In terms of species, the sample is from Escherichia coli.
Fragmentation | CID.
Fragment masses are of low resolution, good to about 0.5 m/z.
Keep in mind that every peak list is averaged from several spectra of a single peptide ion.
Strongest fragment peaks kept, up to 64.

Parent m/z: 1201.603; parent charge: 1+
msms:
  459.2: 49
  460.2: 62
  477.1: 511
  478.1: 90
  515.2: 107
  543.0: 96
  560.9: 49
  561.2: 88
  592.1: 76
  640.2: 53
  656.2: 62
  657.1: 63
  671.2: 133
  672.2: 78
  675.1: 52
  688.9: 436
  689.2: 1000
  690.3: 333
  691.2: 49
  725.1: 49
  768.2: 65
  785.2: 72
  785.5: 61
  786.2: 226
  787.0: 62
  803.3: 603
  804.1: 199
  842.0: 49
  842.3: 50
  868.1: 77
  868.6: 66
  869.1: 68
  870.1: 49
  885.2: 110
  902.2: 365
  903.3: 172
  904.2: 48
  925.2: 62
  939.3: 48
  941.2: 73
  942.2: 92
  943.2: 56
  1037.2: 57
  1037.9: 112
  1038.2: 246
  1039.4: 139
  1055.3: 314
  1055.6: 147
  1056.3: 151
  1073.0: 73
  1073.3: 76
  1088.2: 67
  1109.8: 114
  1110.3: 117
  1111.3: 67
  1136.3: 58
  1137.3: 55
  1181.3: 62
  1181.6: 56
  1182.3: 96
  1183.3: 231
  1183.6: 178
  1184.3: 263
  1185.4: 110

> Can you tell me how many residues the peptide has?
The peptide is 10 residues long.

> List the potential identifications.
LWVNPDC[Carbamidomethyl]GLK
ID confidence: confident

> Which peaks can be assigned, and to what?
y4 477.1
y4+i 478.1
y6-H2O 671.2
y6 689.2
y6+i 690.3
y7-NH3 786.2
y7 803.3
b7 885.2
y8 902.2
y8+i 903.3
b8 942.2
b8+i 943.2
b9 1055.3
p-H2O 1183.3